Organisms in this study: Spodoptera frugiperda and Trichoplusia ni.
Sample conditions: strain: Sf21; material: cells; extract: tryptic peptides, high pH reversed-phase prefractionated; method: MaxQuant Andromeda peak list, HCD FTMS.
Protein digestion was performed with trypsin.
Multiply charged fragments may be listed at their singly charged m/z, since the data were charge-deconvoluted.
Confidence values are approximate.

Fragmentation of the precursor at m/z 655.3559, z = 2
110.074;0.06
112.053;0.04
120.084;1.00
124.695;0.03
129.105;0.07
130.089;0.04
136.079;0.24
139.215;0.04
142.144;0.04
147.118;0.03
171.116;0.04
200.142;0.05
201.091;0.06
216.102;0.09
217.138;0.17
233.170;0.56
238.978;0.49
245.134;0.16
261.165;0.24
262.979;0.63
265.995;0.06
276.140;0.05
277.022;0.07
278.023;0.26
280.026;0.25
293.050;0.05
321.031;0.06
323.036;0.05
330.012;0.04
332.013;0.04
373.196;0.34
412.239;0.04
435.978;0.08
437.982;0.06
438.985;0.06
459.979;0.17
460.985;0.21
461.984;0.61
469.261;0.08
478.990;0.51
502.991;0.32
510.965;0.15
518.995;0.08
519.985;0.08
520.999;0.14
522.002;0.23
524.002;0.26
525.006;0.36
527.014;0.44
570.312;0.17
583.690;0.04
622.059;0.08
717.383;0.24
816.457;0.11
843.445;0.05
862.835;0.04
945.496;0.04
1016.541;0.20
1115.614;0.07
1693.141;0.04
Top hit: LMVLKMDNAFK
Assignment confidence: very low
Competing matches: AEERHRAALEK (very low)
Precursor neutral mass: 1308.697 Da
What each peak is (top candidate):
Imm-F	120.08
b9	1016.54
a2	217.14
b2	245.13
b8	945.50
y1-NH3	130.09